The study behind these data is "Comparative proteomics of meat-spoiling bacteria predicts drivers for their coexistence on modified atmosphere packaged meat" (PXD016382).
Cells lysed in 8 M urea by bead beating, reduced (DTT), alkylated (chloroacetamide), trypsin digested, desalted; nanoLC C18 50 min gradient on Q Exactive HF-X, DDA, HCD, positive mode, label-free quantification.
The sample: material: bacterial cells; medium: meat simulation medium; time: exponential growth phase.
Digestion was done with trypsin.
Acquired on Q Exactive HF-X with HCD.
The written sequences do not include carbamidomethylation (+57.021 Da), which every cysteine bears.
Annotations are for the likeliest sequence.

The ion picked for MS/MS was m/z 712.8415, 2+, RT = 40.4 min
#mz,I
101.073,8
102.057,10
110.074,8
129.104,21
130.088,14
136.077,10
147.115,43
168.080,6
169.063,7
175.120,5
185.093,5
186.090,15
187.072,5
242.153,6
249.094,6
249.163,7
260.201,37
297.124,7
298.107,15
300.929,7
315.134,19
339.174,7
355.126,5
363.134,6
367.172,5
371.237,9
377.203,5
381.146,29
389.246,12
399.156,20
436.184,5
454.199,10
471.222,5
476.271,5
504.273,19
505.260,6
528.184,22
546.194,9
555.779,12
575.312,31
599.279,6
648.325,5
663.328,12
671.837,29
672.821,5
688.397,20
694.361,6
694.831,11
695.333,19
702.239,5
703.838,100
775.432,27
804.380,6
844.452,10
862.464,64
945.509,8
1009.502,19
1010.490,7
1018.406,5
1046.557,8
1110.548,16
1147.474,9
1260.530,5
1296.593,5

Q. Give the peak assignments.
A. 703.838 precursor-H2O++; 862.464 y(8); 147.115 y(1); 260.201 y(2); 575.312 y(5); 775.432 y(7); 129.104 y(1)-H2O; 399.156 b(4)-NH3; 688.397 y(6); 1009.502 y(9); 504.273 y(4); 315.134 b(3); 1110.548 y(10); 186.090 b(2); 298.107 b(3)-NH3; 130.088 y(1)-NH3; 389.246 y(3); 555.779 y(10)++; 102.057 imm(E); 844.452 y(8)-H2O; 1147.474 b(11)-H2O; 546.194 b(5)-NH3; 371.237 y(3)-H2O; 101.073 a(1); 945.509 y(9)-CH4SO; 1046.557 y(10)-CH4SO; 169.063 b(2)-NH3; 297.124 b(3)-H2O; 249.094 internal-TM[Oxidation]; 168.080 b(2)-H2O; 187.072 internal-GE

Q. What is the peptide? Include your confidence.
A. QGETM[Oxidation]SSLADELK (confidence 0.99)

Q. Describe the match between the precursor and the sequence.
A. We calculate m/z 712.8323, so the error is +12.9 ppm.

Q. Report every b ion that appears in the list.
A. b2 and b3.

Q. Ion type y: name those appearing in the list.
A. y1, y2, y3, y4, y5, y6, y7, y8, y9 and y10.

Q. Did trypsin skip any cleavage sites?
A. No missed sites.